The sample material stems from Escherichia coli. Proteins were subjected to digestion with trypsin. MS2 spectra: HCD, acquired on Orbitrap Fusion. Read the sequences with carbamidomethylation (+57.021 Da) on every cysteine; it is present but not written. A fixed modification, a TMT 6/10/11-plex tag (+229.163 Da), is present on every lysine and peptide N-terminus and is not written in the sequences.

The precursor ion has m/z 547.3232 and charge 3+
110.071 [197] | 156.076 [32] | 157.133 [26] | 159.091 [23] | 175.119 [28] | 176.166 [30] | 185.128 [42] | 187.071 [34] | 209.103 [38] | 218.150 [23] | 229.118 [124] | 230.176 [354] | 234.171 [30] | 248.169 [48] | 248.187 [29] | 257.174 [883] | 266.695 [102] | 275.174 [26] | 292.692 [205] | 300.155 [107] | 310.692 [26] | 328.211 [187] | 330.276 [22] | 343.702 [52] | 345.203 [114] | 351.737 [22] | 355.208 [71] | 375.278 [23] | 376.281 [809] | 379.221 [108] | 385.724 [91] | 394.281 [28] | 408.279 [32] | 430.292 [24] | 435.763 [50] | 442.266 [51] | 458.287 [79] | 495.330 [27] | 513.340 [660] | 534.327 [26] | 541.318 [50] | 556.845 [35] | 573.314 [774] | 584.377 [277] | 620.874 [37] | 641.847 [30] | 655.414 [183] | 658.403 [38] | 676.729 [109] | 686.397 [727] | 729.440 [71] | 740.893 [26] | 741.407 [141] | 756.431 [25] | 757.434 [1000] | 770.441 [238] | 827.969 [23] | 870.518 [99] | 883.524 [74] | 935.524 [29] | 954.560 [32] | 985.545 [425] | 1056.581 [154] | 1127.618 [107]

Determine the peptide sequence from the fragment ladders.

A neutral mass of 1638.948 Da follows from the precursor at m/z 547.3232 with charge 3+.

Reading from the C-terminal end, the y series starts at water plus a proton (19.018):
y1 376.281: +357.263 = K(+229.16)
y2 513.340: +137.059 = H
y3 584.377: +71.037 = A
y4 655.414: +71.037 = A
y5 770.441: +115.027 = D
y6 883.524: +113.083 = L/I
y7 954.560: +71.036 = A
Difference between MH+ and the last y ion: 685.40 = residues left unassigned

Reading from the N-terminal end, the b series starts at a proton (1.007):
b1 345.203: +344.196 = D with the terminal +229.16
b2 458.287: +113.084 = L/I
b3 573.314: +115.027 = D
b4 686.397: +113.083 = L/I
b5 757.434: +71.037 = A
b6 870.518: +113.084 = L/I
b7 985.545: +115.027 = D
b8 1056.581: +71.036 = A
b9 1127.618: +71.037 = A
Gap from the last b ion to MH+ - H2O: 494.33 = maybe H + K(+229.16); order not shown

This spectrum was matched to DIDLALDAAHK, which has a computed mass of 1638.935 Da. These steps cannot tell L from I.

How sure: high
What each peak is: 376.281 = y1 +K, 513.340 = y2 +H, 257.174 = y2++, 584.377 = y3 +A, 292.692 = y3++, 655.414 = y4 +A, 328.211 = y4++, 770.441 = y5 +D, 385.724 = y5++, 883.524 = y6 +L, 442.266 = y6++, 954.560 = y7 +A, 534.327 = y8++ +L, 345.203 = b1 +D, 458.287 = b2 +I, 573.314 = b3 +D, 686.397 = b4 +L, 757.434 = b5 +A, 870.518 = b6 +L, 985.545 = b7 +D, 1056.581 = b8 +A, 1127.618 = b9 +A, 495.330 = y2-H2O, 430.292 = a2, 658.403 = a4, 729.440 = a5, 541.318 = precursor-H2O+++, 157.133 = int(LA-CO), 185.128 = int(LA), 187.071 = int(DA), 209.103 = int(AH), 229.118 = int(ID), 300.155 = int(DLA), 110.071 = immonium H